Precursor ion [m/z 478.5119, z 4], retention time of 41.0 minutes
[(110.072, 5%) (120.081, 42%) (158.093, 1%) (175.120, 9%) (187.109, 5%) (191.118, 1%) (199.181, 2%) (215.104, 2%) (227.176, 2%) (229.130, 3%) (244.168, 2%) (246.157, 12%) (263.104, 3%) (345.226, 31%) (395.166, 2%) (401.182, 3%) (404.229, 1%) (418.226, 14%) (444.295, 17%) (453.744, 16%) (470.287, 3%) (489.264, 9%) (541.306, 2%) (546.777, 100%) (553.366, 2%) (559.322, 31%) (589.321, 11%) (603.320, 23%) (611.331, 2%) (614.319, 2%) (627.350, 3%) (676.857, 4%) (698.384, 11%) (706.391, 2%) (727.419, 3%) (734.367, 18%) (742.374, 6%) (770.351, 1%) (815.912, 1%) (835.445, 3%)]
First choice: REDLLAHAADLFDVVAR (confidence 99%)
Mods: none
Formula: C84H135N25O26
Calculated mass: 1910.0010 Da
Intensity explained: 91%
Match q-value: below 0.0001
Protein match: Quinone oxidoreductase (qor, Q727V0)
Protein positions: 273-289
Organism: Nitratidesulfovibrio vulgaris
Precursor neutral mass: 1910.018 Da
Residues the ladder does not order: R1-D3
Annotation: 546.78 -> b10²⁺, 120.08 -> imm F, 345.23 -> y3, 559.32 -> y5, 603.32 -> b11²⁺, 734.37 -> b13²⁺, 444.30 -> y4, 453.74 -> b8²⁺, 418.23 -> b7²⁺, 246.16 -> y2, 698.38 -> b6, 489.26 -> b9²⁺, 175.12 -> y1, 110.07 -> imm H, 187.11 -> internal DV-CO, 676.86 -> b12²⁺, 229.13 -> y2-NH3, 835.45 -> b7, 263.10 -> internal FD, 401.18 -> b3, 627.35 -> b5, 215.10 -> internal DV, 395.17 -> internal HAAD, 199.18 -> internal LL-CO, 706.39 -> y6, 227.18 -> internal LL, 158.09 -> y1-NH3

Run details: Organisms in this study: Nitratidesulfovibrio vulgaris str. Hildenborough and Methanococcus maripaludis S2. Sample conditions: material: whole cells; medium: CCMA medium, anaerobic, 37 °C; time: stationary phase. The digestion used trypsin. Instrument: Orbitrap Exploris 480, HCD.